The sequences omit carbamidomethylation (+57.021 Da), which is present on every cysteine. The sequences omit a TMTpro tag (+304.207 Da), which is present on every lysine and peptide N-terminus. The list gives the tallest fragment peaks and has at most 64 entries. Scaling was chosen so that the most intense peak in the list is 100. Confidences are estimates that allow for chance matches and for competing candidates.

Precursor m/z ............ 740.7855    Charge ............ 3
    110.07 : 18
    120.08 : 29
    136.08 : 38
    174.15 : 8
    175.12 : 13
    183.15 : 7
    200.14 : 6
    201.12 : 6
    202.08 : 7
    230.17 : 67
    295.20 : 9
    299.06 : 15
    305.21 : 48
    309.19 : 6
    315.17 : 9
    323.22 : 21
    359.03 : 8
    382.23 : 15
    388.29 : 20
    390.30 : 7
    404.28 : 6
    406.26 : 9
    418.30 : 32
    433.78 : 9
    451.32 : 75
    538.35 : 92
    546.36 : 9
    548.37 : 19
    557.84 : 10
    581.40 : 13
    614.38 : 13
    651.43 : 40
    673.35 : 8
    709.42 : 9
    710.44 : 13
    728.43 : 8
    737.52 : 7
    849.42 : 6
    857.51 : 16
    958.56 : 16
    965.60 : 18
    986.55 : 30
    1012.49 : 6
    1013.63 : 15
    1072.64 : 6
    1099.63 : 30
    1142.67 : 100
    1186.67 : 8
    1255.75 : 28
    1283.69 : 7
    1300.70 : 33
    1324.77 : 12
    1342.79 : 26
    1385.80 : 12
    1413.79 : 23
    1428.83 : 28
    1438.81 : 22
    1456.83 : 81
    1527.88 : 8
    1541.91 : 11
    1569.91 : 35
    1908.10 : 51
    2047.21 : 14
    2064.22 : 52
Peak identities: y1 451.32, y2 538.35, y3 651.43, y6 965.60, b1 737.52, b2²⁺ 433.78, b3 1013.63, b4 1142.67, b5 1255.75, b6 1342.79, b7 1456.83, b8 1569.91, b6-H2O 1324.77, b7-H2O 1438.81, a7 1428.83, a8 1541.91, internal IS 201.12, internal SN 202.08, internal ISN 315.17, F immonium 120.08, intact tag 305.21
Proposed peptides:
- KEFEISNLISK: 99%
Precursor error: -0.0 ppm | Intensity explained: 49% | Backbone bonds with an ion: 10 of 10 | Neutral mass: 2219.335 Da | Order taken from the database: none

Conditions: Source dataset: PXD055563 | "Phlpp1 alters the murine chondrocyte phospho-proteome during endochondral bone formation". The sample was obtained from Mus musculus. Cell lysis in SDS/TEAB, S-trap trypsin digestion, TMTpro labelling, basic pH fractionation into 12 concatenated fractions; part analysed as total proteome, rest Fe-NTA phosphopeptide enriched; nanoLC C18 120 min gradient, Orbitrap Eclipse DDA. Conditions of this sample: material: chondrocytes; extract: total protein (unenriched); fraction: 03. The sample was digested using trypsin.